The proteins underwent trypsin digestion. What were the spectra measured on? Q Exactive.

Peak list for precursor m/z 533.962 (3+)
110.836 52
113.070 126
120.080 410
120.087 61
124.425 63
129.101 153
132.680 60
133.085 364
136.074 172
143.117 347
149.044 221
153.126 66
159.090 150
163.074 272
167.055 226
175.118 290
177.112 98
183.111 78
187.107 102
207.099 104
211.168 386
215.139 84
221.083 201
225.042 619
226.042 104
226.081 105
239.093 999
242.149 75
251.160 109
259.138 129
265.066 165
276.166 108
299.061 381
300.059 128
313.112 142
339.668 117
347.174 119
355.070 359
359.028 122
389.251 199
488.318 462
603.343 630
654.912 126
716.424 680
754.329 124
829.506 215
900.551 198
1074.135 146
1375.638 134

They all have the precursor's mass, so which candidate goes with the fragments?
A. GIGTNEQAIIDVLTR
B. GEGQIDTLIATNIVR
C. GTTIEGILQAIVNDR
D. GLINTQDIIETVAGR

The peptide is GIGTNEQAIIDVLTR (A). Matching b and y ions: 8 for A, 2 for B, 1 for C and 1 for D.

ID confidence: 99%
Peak annotations: 143.117 (a2), 175.118 (y1), 259.138 (y2-NH3), 276.166 (y2), 389.251 (y3), 488.318 (y4), 603.343 (y5), 716.424 (y6), 754.329 (b8-NH3), 829.506 (y7), 900.551 (y8)